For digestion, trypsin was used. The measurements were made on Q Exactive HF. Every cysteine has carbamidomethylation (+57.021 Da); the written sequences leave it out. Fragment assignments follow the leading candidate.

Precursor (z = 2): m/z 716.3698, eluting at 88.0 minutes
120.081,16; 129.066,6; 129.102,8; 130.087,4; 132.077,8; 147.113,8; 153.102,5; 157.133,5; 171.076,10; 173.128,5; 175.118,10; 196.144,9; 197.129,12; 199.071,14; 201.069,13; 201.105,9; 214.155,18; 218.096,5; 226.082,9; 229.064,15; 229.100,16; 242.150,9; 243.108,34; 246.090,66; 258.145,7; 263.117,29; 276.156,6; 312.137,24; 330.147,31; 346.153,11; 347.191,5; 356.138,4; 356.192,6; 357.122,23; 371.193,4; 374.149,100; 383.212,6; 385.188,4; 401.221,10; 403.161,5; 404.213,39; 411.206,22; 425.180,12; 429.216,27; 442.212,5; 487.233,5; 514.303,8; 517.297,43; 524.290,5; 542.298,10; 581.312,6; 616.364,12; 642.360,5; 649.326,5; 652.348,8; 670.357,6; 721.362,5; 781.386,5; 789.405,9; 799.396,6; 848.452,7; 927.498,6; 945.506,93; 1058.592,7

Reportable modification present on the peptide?
No, none to report.

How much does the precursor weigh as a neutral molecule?
1430.725 Da; that is (m/z − 1.00728) times 2.

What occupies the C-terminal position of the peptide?
It is lysine (K).

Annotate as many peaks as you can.
147.113 → y1
276.156 → y2
347.191 → y3
404.213 → y4
517.297 → y5
616.364 → y6
848.452 → y8
945.506 → y9
1058.592 → y10
246.090 → b2
374.149 → b3
487.233 → b4
129.102 → y1-18
130.087 → y1-17
258.145 → y2-18
927.498 → y9-18
229.064 → b2-17
356.138 → b3-18
357.122 → b3-17
218.096 → a2
346.153 → a3
129.066 → int GA
201.105 → int PM-28
214.155 → int QI-28
229.100 → int PM
242.150 → int QI
243.108 → int NQ
312.137 → int PMT-18
330.147 → int PMT
356.192 → int NQI
371.193 → int LGAE
429.216 → int PMTV
542.298 → int PMTVL

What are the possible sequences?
{"MNQIPMTVLGAEK": "very high, 99%"}

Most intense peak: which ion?
That's b3 at m/z 374.149, in other words the first 3 residues (MNQ), charge 1+.

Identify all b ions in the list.
b2, b3 and b4.